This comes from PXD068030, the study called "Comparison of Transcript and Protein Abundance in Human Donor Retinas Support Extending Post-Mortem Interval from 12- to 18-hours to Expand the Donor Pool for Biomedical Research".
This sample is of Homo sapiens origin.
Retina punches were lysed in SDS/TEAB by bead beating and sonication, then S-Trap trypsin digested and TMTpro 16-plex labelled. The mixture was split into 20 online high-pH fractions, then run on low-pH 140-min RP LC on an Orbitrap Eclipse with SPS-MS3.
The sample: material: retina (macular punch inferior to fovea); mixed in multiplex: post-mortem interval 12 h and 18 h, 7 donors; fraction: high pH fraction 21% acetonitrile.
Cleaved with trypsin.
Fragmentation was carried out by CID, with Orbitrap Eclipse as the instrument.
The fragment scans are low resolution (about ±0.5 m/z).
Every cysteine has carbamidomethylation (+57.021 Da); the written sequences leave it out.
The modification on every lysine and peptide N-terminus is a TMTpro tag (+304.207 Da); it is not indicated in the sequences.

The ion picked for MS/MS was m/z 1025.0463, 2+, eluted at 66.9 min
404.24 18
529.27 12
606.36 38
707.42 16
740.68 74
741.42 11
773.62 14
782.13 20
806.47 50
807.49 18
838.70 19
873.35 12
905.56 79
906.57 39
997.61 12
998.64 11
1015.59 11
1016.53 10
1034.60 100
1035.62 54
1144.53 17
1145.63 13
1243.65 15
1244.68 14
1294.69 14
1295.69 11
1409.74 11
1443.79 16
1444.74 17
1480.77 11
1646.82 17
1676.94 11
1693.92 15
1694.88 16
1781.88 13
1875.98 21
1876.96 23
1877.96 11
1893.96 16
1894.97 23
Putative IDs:
* VSDTVVEPYNATLSIH (confidence 99%)
PTMs: only the fixed ones
Formula: C85[13C]7H146N20[15N]2O30
Theoretical neutral mass: 2048.0751 Da
Precursor error: +1.4 ppm
Explained intensity: 71%
Cleavages seen: 9 of 15
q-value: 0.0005
Source protein: Tubulin beta-3 chain (TUBB3, Q13509)
Position in protein: 175-190
Species: Homo sapiens
Peptide ends: one end was not made by the enzyme
Order not fixed by the main ion series: S2-D3, P8-Y9, N10-L13, S14-I15
Explained peaks: 1034.60: b7; 905.56: b6; 1035.62: b7 isotope; 806.47: b5; 906.57: b6 isotope; 606.36: b3; 1894.97: b15 isotope; 1875.98: b15-H2O; 807.49: b5 isotope; 404.24: b1; 1444.74: y13 isotope; 1144.53: y10; 1694.88: b13 isotope; 1443.79: y13; 1893.96: b15; 707.42: b4; 1693.92: b13; 1243.65: y11; 1294.69: b9; 1244.68: y11 isotope; 1145.63: y10 isotope; 997.61: y9-H2O; 1295.69: b9 isotope; 1676.94: b13-NH3; 1015.59: y9